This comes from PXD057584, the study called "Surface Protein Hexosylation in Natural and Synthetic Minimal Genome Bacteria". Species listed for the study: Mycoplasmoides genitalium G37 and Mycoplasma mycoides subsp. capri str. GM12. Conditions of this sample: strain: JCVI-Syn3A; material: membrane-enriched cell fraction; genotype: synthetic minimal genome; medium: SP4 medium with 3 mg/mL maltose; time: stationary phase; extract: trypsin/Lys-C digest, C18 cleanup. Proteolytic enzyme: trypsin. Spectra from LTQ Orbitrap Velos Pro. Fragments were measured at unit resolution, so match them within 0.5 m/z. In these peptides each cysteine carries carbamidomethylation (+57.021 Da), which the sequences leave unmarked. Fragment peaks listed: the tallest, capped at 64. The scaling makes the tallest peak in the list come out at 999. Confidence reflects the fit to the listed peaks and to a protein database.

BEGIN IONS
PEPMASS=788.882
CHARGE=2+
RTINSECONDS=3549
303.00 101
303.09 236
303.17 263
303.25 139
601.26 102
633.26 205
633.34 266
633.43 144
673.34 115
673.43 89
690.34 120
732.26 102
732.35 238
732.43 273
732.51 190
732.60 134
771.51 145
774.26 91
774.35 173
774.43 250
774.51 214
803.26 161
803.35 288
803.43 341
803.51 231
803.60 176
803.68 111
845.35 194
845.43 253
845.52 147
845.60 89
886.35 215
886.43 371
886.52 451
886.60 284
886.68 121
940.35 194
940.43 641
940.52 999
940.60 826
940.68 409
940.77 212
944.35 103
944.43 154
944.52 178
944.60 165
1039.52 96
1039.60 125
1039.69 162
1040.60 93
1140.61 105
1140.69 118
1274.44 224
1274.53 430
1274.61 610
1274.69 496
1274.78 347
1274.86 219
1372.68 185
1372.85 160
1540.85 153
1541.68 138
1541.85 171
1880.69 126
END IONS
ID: GFMTTVHAVTNDQR
ID confidence: 99%
Modified residues: none | Elemental formula: C66H105N21O22S | Monoisotopic mass: 1575.7464 Da | Share of listed intensity explained: 27% | Bond coverage: 8 of 13 | Order taken from the database: G1-F2, M3-T4, T10-D12, Q13-R14
Fragment matches: y(8) (940.52), b(12) (1274.61), y(7) (803.43), y(6) (732.43), y(5) (633.34), y(2) (303.17), b(8) (845.43), b(7) (774.43), y(12) (1372.68), b(9) (944.52), y(9) (1039.69), y(10) (1140.69), y(9) isotope (1040.60)